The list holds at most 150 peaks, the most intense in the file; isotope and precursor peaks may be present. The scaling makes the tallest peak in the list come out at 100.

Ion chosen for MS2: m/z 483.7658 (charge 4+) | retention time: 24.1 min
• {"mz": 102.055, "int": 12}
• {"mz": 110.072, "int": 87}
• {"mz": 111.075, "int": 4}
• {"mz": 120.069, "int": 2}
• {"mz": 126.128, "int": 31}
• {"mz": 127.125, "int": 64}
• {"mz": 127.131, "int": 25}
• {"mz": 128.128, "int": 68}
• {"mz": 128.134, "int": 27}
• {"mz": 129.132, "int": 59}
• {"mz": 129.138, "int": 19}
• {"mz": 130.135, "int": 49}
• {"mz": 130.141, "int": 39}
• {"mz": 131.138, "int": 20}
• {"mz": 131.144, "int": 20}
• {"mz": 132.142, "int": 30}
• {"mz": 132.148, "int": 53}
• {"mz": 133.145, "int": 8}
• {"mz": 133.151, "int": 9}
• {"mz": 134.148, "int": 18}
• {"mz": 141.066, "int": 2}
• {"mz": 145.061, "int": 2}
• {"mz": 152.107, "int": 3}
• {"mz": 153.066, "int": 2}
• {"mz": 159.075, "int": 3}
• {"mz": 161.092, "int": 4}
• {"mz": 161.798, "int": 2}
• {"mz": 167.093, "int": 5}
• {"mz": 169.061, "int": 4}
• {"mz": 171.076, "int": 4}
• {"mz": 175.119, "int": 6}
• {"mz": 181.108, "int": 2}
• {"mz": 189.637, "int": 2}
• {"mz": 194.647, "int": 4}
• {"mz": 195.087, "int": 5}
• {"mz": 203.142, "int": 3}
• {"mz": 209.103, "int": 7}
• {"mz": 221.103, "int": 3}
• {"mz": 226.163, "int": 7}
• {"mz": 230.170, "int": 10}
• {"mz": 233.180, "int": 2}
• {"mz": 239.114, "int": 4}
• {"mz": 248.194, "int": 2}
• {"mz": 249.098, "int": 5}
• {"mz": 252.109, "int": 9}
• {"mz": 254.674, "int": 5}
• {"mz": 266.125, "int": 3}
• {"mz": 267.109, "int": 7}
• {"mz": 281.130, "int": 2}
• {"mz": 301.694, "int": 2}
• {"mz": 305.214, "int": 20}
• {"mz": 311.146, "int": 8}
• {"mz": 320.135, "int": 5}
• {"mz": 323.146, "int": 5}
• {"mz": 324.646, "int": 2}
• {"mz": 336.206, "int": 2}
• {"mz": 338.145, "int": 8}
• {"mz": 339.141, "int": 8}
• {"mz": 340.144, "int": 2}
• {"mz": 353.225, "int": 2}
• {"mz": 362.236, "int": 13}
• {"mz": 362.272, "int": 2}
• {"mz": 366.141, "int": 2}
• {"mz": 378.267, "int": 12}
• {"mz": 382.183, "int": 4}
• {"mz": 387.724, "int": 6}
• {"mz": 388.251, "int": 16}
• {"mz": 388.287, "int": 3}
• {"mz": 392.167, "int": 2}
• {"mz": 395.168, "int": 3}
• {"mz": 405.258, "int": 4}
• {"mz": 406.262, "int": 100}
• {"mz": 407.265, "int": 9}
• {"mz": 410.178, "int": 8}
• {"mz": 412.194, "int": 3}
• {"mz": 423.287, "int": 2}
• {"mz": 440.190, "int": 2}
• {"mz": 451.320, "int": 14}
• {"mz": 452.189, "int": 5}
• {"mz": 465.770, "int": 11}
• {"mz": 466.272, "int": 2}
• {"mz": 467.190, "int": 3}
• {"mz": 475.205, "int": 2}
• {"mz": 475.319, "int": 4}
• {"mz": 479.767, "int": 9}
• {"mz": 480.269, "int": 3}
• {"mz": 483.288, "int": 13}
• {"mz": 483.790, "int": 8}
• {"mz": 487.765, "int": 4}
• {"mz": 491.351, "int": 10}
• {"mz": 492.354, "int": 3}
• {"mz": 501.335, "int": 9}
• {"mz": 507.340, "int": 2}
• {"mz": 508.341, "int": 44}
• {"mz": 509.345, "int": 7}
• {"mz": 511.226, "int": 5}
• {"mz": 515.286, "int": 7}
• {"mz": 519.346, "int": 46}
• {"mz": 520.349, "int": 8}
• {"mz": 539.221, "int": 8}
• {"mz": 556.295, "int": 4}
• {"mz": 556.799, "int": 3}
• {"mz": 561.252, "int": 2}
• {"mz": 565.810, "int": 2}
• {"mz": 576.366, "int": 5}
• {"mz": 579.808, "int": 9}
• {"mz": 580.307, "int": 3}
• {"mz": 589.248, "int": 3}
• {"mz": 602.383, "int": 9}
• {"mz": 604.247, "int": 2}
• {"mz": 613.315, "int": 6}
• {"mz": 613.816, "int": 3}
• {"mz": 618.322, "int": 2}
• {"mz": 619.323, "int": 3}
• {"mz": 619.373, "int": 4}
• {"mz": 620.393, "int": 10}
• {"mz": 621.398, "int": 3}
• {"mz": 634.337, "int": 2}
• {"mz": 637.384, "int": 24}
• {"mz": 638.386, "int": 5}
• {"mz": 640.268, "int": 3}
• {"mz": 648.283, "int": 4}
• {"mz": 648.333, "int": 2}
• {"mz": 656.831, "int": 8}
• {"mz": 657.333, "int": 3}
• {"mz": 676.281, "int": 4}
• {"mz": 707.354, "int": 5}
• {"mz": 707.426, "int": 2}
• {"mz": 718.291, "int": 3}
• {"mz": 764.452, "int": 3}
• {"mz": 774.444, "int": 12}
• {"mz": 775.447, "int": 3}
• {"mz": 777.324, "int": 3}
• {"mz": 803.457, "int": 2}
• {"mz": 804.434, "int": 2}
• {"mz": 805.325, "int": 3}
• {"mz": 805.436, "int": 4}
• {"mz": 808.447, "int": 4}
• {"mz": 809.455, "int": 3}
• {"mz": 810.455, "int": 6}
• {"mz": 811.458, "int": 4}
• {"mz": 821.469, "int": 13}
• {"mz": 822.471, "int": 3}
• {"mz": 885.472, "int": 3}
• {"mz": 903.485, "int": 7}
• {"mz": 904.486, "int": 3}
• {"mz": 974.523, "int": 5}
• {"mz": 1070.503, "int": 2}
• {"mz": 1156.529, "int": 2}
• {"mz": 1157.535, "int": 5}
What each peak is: 451.320 (y(1) +K(tmtpro)) | 226.163 (y(1)++) | 508.341 (y(2) +G) | 254.674 (y(2)++) | 637.384 (y(3) +E) | 774.444 (y(4) +H) | 387.724 (y(4)++) | 903.485 (y(5) +E) | 974.523 (y(6) +A) | 487.765 (y(6)++) | 556.295 (y(7)++ +H) | 613.315 (y(9)++ +GG) | 656.831 (y(10)++ +S) | 707.354 (y(11)++ +T) | 406.262 (b(1) +(tmtpro)-T) | 519.346 (b(2) +L) | 620.393 (b(3) +T) | 707.426 (b(4) +S) | 764.452 (b(5) +G) | 821.469 (b(6) +G) | 479.767 (b(7)++ +H) | 515.286 (b(8)++ +A) | 579.808 (b(9)++ +E) | 648.333 (b(10)++ +H) | 619.373 (y(3)-H2O) | 885.472 (y(5)-H2O) | 501.335 (b(2)-H2O) | 602.383 (b(3)-H2O) | 803.457 (b(6)-H2O) | 378.267 (a(1)) | 491.351 (a(2)) | 145.061 (int SG) | 167.093 (int GH-CO) | 181.108 (int HA-CO) | 195.087 (int GH) | 209.103 (int HA) | 239.114 (int EH-CO) | 249.098 (int EH-H2O) | 252.109 (int GGH) | 266.125 (int GHA) | 267.109 (int EH) | 320.135 (int HAE-H2O) | 323.146 (int GGHA) | 338.145 (int HAE) | 339.141 (int SGGH) | 395.168 (int GHAE) | 467.190 (int AEHE) | 475.205 (int HAEH) | 102.055 (immonium E) | 110.072 (immonium H) | 305.214 (cleaved tag) | 126.128 (tag reporter) | 127.125 (tag reporter) | 127.131 (tag reporter) | 128.128 (tag reporter) | 128.134 (tag reporter) | 129.132 (tag reporter) | 129.138 (tag reporter) | 130.135 (tag reporter) | 130.141 (tag reporter) | 131.138 (tag reporter) | 131.144 (tag reporter) | 132.142 (tag reporter) | 132.148 (tag reporter) | 133.145 (tag reporter) | 133.151 (tag reporter) | 134.148 (tag reporter) | 111.075 (immonium H iso1) | 340.144 (int SGGH iso1) | 407.265 (b(1) iso1) | 480.269 (b(7)++ iso1) | 492.354 (a(2) iso1) | 509.345 (y(2) iso1) | 520.349 (b(2) iso1) | 556.799 (y(7)++ iso1) | 580.307 (b(9)++ iso1) | 613.816 (y(9)++ iso1) | 621.398 (b(3) iso1) | 638.386 (y(3) iso1) | 657.333 (y(10)++ iso1) | 775.447 (y(4) iso1) | 822.471 (b(6) iso1) | 904.486 (y(5) iso1)
Peptide candidates:
1. (tmtpro)-TLTSGGHAEHEGK(tmtpro)	0.99
Modifications: a TMTpro tag on the N-terminus and a TMTpro tag on K13
Elemental formula: C70[13C]14H136N20[15N]4O27
Precursor mass error: -0.9 ppm
Matched intensity: 82%
Bond coverage: 12 of 12
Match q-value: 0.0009
From protein: Cysteine-rich protein 1 (CRIP1, P50238)
Organism: Homo sapiens
Measured neutral mass: 1931.034 Da
Residues whose order the peaks leave open: none

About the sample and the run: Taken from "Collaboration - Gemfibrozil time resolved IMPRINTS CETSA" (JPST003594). The analysed material came from Homo sapiens. Conditions of this sample: strain: PC3; fraction: 7. The protease used was trypsin. Instrument used: Q Exactive. Fragmentation used: HCD.